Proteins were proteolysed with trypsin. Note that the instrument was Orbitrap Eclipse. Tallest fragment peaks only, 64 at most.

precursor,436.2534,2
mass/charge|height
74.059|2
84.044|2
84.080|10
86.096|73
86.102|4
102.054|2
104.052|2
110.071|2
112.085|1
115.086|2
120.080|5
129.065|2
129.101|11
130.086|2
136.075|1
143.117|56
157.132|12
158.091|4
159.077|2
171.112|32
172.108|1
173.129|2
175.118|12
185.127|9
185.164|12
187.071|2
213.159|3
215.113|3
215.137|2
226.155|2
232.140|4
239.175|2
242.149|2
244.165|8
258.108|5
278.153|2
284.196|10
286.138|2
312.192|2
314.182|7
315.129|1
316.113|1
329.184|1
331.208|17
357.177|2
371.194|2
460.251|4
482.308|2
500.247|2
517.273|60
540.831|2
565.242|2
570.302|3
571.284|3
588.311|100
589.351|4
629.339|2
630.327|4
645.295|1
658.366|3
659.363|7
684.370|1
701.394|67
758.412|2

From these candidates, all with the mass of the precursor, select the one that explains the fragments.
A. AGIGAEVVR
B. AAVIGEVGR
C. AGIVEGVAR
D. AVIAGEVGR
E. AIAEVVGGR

D
The b and y ions that match come to 3 for A, 6 for B, 3 for C, 9 for D and 3 for E.

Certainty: 0.99
Identified fragments:
  588.311 y6
  86.096 Imm-L/I
  701.394 y7
  517.273 y5
  143.117 a2
  171.112 b2
  331.208 y3
  185.164 internal VI-CO
  175.118 y1
  157.132 internal IA-CO
  284.196 b3
  185.127 internal IA
  314.182 y3-NH3
  258.108 internal AGE
  460.251 y4
  158.091 y1-NH3
  232.140 y2
  215.113 y2-NH3
  570.302 y6-H2O
  213.159 internal VI
  571.284 y6-NH3
  84.044 Imm-E-H2O
  187.071 internal GE
  371.194 internal IAGE
  357.177 internal AGEV
  500.247 y5-NH3
  286.138 internal GEV
  102.054 Imm-E
  242.149 internal IAG
  129.065 internal AG
  159.077 internal GE-CO
  684.370 y7-NH3
  112.085 Imm-R-NH3